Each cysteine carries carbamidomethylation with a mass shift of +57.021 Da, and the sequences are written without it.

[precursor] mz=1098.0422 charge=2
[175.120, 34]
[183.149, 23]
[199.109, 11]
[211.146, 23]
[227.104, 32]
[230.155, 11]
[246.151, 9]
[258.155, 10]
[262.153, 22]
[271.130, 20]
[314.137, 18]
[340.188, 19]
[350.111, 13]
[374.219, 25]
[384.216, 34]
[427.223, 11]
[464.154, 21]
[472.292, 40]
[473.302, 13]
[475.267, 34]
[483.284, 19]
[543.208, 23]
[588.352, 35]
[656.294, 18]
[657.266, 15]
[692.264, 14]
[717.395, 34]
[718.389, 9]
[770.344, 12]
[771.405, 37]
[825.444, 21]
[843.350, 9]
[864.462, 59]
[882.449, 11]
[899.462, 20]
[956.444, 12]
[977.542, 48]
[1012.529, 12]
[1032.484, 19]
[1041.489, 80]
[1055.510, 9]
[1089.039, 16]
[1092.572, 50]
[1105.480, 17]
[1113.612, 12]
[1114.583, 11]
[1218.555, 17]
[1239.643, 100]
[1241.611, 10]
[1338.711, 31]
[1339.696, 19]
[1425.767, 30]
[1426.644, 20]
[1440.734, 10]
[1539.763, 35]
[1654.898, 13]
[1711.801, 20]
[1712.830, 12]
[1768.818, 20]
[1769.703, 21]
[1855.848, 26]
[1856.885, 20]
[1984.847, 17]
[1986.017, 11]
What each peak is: 175.120 y1 +R, 374.219 y4 +GAA, 475.267 y5 +T, 588.352 y6 +L, 717.395 y7 +E, 864.462 y8 +F, 977.542 y9 +I, 1092.572 y10 +D, 1239.643 y11 +F, 1338.711 y12 +V, 1539.763 y14 +NS, 1711.801 y16 +GD, 1768.818 y17 +G, 1855.848 y18 +S, 1041.489 y20 2+ +PE, 211.146 b2 +IP, 340.188 b3 +E, 427.223 b4 +S, 656.294 b7 +GGD, 770.344 b8 +N, 956.444 b10 +SV, 1032.484 y20-H2O 2+, 183.149 a2, 1089.039 precursor-H2O 2+, 199.109 int. PE-CO, 227.104 int. PE, 314.137 int. PES, 543.208 int. PESGGD
First choice: IPESGGDNSVFDIFELTGAAR (prob. 99%)
Molecular formula: C96H147N25O34
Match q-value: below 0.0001
Taxon: Homo sapiens
Precursor neutral mass: 2194.070 Da
Order taken from the database: G6-D7, G18-A20

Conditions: Sample: Homo sapiens. Enzyme used for proteolysis: trypsin. Mass spectrometer: Q Exactive HF. Fragmentation method: HCD.